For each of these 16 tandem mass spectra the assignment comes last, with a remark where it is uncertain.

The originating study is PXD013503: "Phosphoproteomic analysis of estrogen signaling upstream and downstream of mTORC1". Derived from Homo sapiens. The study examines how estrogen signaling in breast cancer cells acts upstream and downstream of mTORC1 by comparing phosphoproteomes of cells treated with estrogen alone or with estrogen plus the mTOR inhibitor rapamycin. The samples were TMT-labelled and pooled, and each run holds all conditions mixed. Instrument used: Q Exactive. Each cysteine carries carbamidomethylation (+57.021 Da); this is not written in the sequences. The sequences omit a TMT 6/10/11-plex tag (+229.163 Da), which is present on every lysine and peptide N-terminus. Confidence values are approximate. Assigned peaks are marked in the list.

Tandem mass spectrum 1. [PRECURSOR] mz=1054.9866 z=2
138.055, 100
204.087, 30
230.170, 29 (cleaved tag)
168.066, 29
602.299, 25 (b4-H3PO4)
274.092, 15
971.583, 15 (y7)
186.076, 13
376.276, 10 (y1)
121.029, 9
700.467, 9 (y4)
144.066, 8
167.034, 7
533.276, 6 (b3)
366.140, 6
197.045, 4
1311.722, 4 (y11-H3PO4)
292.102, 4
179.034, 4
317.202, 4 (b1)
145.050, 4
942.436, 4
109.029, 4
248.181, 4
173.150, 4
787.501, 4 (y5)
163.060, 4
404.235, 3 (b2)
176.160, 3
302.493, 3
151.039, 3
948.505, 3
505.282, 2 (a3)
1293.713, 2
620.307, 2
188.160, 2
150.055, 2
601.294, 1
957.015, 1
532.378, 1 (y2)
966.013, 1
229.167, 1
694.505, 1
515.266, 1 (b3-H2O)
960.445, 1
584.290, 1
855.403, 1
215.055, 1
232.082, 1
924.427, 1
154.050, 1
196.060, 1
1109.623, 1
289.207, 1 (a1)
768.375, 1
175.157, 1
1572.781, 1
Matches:
  SSES[+79.9663]PSSS[+79.9663]PSSPARK 50%
  SSES[+79.9663]PS[+79.9663]SSPSSPARK 25%
  SSES[+79.9663]PSS[+79.9663]SPSSPARK 10%
  SSESPS[+79.9663]SS[+79.9663]PSSPARK 5%
Protein: Protein DOP1B (DOP1B, Q9Y3R5) | Location: 711-725

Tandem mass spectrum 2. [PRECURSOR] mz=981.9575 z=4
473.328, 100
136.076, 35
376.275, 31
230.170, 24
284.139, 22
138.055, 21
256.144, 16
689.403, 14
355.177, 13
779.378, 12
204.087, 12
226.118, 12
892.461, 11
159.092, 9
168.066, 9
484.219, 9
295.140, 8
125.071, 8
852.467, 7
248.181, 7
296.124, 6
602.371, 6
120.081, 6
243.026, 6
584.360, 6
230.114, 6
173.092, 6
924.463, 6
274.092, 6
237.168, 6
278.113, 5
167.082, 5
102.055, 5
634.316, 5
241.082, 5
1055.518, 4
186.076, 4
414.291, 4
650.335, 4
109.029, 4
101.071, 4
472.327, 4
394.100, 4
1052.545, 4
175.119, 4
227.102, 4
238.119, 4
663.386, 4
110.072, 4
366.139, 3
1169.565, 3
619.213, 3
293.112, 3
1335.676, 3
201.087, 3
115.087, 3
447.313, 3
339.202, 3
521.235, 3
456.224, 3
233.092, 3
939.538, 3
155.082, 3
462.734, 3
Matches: no reliable match

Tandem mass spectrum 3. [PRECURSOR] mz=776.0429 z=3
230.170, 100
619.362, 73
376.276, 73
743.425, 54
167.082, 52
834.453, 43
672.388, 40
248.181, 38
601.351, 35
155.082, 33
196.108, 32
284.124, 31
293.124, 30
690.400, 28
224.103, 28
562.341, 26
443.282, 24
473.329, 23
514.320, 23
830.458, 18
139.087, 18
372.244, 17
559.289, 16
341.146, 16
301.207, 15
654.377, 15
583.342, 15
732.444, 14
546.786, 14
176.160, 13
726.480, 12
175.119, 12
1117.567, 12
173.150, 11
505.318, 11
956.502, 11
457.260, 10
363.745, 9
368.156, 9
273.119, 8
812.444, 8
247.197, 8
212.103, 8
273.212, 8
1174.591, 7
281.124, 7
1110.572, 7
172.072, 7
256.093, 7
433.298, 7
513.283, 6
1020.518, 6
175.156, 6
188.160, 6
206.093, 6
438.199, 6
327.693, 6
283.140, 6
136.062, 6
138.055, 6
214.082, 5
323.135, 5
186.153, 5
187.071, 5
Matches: unassigned

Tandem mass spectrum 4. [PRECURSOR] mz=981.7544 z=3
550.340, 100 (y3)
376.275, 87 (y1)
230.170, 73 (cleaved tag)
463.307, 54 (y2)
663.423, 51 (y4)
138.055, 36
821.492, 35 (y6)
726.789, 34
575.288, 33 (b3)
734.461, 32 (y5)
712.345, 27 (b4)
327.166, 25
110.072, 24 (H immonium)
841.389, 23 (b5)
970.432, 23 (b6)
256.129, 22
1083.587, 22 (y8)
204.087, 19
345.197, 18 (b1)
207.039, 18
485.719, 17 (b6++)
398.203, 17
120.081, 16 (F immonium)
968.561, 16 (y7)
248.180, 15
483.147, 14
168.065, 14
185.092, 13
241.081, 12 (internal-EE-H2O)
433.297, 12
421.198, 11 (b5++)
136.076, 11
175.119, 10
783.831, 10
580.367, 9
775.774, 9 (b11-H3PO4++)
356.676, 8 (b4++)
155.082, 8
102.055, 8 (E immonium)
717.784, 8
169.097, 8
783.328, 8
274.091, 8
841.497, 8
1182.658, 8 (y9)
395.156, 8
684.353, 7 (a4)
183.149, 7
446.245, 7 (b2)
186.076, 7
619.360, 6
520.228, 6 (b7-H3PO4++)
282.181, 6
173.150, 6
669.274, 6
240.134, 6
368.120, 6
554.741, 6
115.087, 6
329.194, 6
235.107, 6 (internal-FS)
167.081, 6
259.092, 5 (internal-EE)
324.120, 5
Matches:
  DTEHEES[+79.9663]S[+79.9663]NDDLVDFSALSSK 99%
Modifications: phosphorylation on S7 and phosphorylation on S8 | Intensity explained: 64% | Cleavages seen: 15 of 20 | Protein: Zinc finger protein castor homolog 1 (CASZ1, Q86V15) | Location: 714-734

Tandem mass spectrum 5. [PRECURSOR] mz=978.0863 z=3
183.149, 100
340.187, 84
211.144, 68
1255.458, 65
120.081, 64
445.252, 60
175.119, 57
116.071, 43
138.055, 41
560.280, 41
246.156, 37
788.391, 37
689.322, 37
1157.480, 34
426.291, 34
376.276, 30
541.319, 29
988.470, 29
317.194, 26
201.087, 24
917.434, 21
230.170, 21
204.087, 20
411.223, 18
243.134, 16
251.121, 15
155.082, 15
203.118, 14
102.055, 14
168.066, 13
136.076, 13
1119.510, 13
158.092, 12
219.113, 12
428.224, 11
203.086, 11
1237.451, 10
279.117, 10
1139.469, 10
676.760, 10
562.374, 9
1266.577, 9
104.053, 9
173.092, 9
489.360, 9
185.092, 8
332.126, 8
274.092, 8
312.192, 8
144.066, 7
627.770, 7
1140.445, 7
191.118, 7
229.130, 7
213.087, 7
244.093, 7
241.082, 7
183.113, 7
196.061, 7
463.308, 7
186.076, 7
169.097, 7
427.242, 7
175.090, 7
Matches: no peptide assigned

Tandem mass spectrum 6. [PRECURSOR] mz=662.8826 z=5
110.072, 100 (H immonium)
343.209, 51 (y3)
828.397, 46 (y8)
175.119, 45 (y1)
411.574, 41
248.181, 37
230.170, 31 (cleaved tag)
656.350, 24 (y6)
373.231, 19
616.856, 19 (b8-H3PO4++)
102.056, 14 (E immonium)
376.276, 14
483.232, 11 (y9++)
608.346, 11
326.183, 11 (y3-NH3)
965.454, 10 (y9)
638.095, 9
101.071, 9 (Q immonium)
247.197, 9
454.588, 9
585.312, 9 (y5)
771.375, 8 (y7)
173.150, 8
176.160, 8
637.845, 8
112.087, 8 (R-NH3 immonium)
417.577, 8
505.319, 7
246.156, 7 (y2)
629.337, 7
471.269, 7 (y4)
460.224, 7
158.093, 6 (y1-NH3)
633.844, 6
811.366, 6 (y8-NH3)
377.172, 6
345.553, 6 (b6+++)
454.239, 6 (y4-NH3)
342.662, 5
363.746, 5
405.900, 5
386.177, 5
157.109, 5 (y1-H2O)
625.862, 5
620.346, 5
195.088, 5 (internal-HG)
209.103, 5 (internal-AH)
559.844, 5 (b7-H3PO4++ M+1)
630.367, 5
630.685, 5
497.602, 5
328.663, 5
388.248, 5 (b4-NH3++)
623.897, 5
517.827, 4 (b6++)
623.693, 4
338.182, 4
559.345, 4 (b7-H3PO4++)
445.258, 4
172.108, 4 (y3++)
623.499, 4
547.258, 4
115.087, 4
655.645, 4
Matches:
  RLHRIET[+79.9663]DEEES[+79.9663]CDNAHGDANQPAR isolated at M+1 60%
  RLHRIET[+79.9663]DEEES[+79.9663]CDN[+0.9840]AHGDANQPAR 40%
Protein: Remodeling and spacing factor 1 (RSF1, Q96T23) | Location: 1299-1323

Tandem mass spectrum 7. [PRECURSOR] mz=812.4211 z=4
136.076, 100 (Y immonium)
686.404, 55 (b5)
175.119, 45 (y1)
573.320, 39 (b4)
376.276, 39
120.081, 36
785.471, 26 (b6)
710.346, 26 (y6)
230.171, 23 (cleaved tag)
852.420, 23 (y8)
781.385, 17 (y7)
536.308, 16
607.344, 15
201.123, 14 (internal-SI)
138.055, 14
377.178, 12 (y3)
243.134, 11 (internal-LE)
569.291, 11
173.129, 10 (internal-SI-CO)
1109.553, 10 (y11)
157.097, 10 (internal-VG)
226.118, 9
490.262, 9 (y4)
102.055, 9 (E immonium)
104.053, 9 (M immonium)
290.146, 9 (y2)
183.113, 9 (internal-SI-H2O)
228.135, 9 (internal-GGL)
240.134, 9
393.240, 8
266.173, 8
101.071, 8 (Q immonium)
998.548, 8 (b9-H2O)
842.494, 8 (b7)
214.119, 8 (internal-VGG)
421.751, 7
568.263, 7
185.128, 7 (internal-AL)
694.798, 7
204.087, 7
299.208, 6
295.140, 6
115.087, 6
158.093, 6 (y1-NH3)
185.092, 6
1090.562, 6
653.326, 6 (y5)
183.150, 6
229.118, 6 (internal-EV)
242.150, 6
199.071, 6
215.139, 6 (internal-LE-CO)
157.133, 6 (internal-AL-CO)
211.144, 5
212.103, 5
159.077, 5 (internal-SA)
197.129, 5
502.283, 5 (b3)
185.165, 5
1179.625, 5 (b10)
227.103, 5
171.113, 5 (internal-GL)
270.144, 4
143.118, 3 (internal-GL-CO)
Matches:
  GQSALVGSSYMSALEVGGLVGSIAAGYLSDR isolated at M+2 99%
Modifications: only the fixed ones | Intensity explained: 68% | Cleavages seen: 15 of 30 | Protein: Glucose-6-phosphate exchanger SLC37A4 (SLC37A4, O43826) | Location: 256-286

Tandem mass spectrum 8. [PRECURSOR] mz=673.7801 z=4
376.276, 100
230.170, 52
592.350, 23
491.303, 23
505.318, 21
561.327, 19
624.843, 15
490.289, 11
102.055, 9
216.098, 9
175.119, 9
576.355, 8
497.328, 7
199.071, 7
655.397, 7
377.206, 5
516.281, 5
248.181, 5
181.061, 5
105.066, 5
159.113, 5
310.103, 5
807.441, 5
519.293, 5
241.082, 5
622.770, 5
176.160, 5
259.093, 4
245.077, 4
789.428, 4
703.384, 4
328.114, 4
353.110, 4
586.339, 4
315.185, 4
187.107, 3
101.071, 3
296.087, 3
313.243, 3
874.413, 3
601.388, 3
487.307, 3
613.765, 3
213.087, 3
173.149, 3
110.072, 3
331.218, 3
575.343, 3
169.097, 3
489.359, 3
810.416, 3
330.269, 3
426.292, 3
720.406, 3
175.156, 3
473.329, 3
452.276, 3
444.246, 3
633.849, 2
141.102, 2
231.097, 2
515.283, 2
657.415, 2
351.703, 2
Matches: unknown

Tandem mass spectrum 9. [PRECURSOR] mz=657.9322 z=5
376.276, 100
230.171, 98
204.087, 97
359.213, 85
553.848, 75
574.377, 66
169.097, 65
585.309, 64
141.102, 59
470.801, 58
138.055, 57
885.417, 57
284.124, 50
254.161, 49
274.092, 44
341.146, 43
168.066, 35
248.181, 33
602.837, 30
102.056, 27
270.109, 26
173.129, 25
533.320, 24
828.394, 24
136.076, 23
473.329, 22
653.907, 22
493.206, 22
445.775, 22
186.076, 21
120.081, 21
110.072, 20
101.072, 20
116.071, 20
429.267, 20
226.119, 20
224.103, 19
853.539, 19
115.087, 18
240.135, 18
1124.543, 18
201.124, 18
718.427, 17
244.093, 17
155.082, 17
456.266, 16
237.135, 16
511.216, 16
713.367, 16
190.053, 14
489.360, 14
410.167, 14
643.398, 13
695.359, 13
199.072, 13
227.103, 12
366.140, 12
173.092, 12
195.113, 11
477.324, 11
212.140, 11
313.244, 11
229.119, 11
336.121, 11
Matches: unidentified

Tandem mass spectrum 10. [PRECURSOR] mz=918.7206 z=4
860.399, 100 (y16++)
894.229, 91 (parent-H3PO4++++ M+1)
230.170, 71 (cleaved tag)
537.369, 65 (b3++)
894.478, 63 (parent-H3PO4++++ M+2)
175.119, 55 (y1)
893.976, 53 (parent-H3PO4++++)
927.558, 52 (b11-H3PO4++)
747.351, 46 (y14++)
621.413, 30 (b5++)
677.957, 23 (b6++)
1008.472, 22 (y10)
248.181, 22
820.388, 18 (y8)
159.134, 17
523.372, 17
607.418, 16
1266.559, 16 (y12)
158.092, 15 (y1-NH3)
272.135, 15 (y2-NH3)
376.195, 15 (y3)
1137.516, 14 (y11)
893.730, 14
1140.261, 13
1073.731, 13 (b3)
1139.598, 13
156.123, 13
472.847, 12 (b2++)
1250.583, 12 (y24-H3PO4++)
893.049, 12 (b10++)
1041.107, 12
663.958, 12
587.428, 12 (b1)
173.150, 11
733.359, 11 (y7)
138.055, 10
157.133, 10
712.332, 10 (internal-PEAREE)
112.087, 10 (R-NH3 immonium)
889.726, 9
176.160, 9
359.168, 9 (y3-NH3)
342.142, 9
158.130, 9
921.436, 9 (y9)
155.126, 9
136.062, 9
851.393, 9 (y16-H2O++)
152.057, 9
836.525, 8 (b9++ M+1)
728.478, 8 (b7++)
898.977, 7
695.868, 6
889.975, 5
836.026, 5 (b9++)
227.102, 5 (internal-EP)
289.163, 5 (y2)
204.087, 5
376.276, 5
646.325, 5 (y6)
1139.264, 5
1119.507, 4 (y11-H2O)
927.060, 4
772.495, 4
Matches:
  KKEPAITSQNS[+79.9663]PEAREESTSSGNVSNR isolated at M+1 98%
Modifications: phosphorylation on S11 | Intensity explained: 77% | Cleavages seen: 20 of 26 | Protein: Transcription elongation factor A protein 1 (TCEA1, P23193) | Location: 90-116

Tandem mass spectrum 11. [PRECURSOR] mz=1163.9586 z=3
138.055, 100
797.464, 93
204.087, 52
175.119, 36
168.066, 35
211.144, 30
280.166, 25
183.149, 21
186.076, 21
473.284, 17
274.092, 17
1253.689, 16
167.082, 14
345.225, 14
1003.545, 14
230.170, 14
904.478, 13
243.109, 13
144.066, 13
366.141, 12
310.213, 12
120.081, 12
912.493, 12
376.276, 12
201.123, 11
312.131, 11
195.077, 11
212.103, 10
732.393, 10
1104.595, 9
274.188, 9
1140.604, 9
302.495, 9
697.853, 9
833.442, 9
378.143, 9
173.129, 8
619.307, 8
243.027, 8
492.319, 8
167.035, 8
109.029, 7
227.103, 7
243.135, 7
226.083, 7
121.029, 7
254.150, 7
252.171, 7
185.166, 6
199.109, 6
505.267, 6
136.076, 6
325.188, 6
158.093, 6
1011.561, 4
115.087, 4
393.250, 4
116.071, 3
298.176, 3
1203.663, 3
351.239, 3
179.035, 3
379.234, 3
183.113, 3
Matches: unassigned

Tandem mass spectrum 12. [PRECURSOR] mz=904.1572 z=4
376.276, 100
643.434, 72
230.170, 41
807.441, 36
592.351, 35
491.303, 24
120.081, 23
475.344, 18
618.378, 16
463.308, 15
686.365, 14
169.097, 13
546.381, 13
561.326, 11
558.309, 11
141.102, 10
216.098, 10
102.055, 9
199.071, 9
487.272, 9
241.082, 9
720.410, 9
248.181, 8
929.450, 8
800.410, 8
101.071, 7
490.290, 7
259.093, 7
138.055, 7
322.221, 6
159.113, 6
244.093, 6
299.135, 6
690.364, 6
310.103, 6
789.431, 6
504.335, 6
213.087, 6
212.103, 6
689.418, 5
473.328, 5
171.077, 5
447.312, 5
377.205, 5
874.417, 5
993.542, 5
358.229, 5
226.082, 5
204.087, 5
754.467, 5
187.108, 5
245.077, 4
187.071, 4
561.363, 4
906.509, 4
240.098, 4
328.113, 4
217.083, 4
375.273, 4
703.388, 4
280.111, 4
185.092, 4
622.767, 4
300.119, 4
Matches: none found

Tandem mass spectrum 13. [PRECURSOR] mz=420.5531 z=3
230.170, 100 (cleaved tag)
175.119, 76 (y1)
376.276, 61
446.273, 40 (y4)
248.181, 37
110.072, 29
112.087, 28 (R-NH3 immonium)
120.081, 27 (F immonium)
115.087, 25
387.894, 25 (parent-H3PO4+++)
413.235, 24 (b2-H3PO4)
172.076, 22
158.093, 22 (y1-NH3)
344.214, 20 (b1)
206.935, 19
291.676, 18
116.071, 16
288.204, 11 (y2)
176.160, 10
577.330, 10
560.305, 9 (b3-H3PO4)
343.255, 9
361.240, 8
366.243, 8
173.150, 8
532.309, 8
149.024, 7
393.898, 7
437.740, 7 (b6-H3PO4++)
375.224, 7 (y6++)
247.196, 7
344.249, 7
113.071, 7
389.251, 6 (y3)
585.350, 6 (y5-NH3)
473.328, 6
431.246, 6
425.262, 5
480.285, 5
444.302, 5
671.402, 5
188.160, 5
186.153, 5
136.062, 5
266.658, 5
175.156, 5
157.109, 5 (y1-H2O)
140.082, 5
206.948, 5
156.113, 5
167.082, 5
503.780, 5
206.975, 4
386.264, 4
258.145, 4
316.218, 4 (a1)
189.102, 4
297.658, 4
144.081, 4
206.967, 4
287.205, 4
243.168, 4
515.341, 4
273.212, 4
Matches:
  NS[+79.9663]FRGTIR 98%
Modifications: phosphorylation on S2 | Intensity explained: 48% | Cleavages seen: 6 of 7 | Protein: Exosome complex component CSL4 (EXOSC1, Q9Y3B2) | Location: 97-104

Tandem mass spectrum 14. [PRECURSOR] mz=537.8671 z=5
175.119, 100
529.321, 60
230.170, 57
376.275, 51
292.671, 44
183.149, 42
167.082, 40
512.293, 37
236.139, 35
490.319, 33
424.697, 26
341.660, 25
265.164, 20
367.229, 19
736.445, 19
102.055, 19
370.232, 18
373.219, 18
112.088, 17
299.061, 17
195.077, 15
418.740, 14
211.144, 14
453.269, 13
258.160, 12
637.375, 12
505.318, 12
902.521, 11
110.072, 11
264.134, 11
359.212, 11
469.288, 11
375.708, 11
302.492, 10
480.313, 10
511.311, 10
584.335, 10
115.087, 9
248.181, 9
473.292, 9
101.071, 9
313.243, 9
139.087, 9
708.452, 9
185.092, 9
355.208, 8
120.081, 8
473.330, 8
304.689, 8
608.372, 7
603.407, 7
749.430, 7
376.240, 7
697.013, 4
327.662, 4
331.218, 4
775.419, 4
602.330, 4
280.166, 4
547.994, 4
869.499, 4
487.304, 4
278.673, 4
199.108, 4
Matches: not identified

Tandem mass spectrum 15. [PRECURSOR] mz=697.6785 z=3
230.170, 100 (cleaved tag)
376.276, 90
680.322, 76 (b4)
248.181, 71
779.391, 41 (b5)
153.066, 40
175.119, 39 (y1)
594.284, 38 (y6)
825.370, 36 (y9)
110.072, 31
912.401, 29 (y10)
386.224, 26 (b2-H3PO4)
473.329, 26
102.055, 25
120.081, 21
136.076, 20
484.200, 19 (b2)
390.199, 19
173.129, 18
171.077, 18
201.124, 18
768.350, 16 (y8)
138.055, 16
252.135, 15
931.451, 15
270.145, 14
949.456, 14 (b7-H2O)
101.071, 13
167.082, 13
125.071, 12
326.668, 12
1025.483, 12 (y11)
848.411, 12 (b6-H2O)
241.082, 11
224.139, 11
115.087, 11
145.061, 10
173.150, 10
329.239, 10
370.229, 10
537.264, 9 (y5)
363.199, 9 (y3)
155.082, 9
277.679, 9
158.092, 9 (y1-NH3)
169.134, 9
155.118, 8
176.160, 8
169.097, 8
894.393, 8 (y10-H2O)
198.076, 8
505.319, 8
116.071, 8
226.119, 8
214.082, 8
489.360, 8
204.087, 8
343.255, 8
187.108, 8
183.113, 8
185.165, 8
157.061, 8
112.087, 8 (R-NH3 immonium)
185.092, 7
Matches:
  SS[+79.9663]PVVSTVLSGSSGSSSTR 85%
  S[+79.9663]SPVVSTVLSGSSGSSSTR 15%
Modifications: phosphorylation on S2 | Intensity explained: 41% | Cleavages seen: 11 of 18 | Protein: Protein transport protein Sec24B (SEC24B, O95487) | Location: 310-328

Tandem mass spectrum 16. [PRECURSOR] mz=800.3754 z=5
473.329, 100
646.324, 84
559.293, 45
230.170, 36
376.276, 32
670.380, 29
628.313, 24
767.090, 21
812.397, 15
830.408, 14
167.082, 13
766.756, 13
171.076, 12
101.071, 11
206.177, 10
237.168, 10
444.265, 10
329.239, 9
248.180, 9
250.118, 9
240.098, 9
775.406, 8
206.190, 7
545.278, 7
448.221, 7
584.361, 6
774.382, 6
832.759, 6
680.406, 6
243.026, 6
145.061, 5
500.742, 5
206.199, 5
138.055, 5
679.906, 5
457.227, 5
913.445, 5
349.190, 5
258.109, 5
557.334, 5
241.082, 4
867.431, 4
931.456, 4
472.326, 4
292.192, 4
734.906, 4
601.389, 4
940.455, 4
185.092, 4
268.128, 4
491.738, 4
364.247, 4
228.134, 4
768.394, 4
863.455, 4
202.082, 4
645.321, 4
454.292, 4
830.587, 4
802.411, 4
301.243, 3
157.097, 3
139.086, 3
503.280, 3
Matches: no confident match